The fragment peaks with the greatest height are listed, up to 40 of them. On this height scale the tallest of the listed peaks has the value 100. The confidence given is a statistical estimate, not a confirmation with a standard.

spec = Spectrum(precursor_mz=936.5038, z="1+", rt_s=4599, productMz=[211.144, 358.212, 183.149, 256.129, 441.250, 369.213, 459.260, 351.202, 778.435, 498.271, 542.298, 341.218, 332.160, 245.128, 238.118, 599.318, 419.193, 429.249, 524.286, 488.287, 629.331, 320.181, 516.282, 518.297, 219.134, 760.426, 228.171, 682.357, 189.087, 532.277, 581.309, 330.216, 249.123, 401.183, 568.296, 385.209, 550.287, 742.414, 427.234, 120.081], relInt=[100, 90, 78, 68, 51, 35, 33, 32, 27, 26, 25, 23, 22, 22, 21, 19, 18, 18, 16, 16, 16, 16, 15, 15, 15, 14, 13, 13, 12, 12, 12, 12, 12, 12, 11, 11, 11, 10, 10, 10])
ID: SAPIFTTSL
Est. probability: 0.99
Not ruled out: none found
Chemical formula: C43H69N9O14
Theoretical neutral mass: 935.4964 Da
Intensity explained: 48%
Bond coverage: 6 of 8
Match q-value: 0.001
Organism: Homo sapiens
Precursor neutral mass: 935.497 Da
Order not shown by the fragments: S1-A2, S8-L9
Peak assignments:
imm. F 120.081
y2 219.134
b3 256.129
y3 320.181
a4 341.218
b4-H2O 351.202
PIF internal 358.212
b4 369.213
APIF internal 429.249
PIFT internal 459.260
a5 488.287
b5-H2O 498.271
b5 516.282
y5-H2O 550.287
y5 568.296
b6-H2O 599.318
y7-H2O 760.426
y7 778.435

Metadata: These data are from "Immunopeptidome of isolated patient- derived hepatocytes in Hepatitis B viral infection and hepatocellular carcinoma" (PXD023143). The sample originates from Homo sapiens. Experimental condition: extract: HLA-I bound peptides (immunoprecipitation). Take into account that no protease digestion was applied to these peptides. Fragment spectra were generated by HCD and measured on Orbitrap Fusion Lumos.